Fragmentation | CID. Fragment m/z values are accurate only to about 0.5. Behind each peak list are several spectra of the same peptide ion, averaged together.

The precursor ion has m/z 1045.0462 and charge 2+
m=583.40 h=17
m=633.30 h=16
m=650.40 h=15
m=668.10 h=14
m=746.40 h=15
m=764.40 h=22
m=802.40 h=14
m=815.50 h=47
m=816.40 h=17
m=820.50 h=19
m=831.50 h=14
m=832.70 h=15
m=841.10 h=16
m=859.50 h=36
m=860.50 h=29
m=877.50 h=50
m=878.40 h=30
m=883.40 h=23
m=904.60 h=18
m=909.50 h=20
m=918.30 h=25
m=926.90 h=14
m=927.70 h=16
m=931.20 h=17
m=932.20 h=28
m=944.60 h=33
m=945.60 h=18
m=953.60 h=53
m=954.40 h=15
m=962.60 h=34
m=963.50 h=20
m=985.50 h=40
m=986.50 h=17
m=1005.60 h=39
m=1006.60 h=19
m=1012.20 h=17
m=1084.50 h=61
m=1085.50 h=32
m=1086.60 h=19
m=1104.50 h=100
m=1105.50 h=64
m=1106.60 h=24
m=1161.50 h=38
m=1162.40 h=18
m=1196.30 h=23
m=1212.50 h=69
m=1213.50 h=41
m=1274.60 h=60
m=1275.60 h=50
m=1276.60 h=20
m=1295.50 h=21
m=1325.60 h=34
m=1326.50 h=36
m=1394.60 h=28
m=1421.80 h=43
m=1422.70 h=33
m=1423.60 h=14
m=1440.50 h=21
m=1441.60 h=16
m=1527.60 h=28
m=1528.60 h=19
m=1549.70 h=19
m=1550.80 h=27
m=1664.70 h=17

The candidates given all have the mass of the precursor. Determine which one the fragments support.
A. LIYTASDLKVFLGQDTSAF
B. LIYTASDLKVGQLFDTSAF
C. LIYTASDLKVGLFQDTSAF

The answer is C, LIYTASDLKVGLFQDTSAF. Number of matched b and y ions: 19 for A, 18 for B and 22 for C.

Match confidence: 99%
Peak labels: 668.10 [y6] | 746.40 [b7-H2O] | 764.40 [b7] | 815.50 [y7] | 816.40 [y7 13C] | 859.50 [b8-H2O] | 877.50 [b8] | 878.40 [b8 13C] | 932.20 [y17++] | 962.60 [b18++] | 985.50 [y9] | 986.50 [y9 13C] | 1005.60 [b9] | 1006.60 [b9 13C] | 1084.50 [y10] | 1085.50 [y10 13C] | 1104.50 [b10] | 1105.50 [b10 13C] | 1161.50 [b11] | 1162.40 [b11 13C] | 1212.50 [y11] | 1213.50 [y11 13C] | 1274.60 [b12] | 1275.60 [b12 13C] | 1325.60 [y12] | 1421.80 [b13] | 1422.70 [b13 13C] | 1440.50 [y13] | 1441.60 [y13 13C] | 1527.60 [y14] | 1528.60 [y14 13C] | 1549.70 [b14] | 1664.70 [b15]